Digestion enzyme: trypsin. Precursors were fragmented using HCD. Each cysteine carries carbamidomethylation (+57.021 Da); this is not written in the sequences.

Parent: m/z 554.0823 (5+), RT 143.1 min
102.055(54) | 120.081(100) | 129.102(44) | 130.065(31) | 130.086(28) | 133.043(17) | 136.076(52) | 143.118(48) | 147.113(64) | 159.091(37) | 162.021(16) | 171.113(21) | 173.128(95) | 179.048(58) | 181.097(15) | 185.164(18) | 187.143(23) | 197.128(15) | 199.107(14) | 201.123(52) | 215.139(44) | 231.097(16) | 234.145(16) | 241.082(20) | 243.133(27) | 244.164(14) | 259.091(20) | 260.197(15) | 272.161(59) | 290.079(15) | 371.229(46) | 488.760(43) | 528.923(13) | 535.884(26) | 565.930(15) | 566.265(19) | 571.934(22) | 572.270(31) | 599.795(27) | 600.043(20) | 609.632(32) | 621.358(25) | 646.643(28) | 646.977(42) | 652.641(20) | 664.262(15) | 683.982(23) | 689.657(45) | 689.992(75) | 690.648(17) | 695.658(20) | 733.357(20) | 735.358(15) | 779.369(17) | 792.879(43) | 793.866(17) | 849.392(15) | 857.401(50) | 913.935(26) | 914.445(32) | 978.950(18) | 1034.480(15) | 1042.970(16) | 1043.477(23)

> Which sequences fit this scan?
1) SLAVPTIEELEDEEERNHRQMIK | almost certain

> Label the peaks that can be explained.
102.055 Imm-E, 129.102 y1-H2O, 130.086 y1-NH3, 147.113 y1, 173.128 a2, 201.123 b2, 244.164 a3, 260.197 y2, 272.161 b3, 371.229 b4, 528.923 y12+++, 571.934 y13+++, 572.270 y13+++ 13C, 609.632 y14+++, 652.641 y15+++, 695.658 y16+++, 733.357 y17+++, 792.879 y12++, 857.401 y13++, 913.935 y14++, 914.445 y14++ 13C, 1034.480 y16-NH3++

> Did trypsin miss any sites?
Missed after R16 and R19; count 2.